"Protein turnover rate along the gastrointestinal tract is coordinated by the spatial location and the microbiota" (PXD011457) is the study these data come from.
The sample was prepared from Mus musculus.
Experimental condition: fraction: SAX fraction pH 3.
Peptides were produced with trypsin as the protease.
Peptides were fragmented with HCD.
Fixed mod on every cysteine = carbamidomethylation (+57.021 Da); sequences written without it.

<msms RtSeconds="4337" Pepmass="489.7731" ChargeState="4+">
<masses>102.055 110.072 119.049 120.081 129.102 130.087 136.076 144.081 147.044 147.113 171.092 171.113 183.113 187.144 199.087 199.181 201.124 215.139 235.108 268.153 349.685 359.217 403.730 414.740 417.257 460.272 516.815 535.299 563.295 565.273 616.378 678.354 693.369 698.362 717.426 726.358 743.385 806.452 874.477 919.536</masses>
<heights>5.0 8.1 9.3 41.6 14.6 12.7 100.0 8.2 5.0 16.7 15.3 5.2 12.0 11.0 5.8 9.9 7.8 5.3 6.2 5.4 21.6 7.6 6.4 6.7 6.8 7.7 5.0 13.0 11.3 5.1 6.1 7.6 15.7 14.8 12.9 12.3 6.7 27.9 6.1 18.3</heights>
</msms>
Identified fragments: immonium E (102.06); immonium F (120.08); y1-H2O (129.10); y1-NH3 (130.09); immonium Y (136.08); y1 (147.11); internal TL-CO (187.14); internal TL (215.14); y7++ (403.73); y8++ (460.27); y9++ (516.82); a5 (535.30); b5 (563.30); y6 (693.37); a6 (698.36); b6 (726.36); y7 (806.45); y8 (919.54)
Ranked matches:
1) YSVRGYPTLLLFRGGEK (0.90)
Elemental formula: C91H142N24O24
Monoisotopic mass: 1955.0629 Da
Precursor mass error: +0.2 ppm
Intensity explained: 65%
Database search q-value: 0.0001
Protein match: Thioredoxin domain-containing protein 5 (Txndc5, Q91W90)
Taxon: Mus musculus
Stretches of unproven order: Y1-G5, P7-T8, F12-E16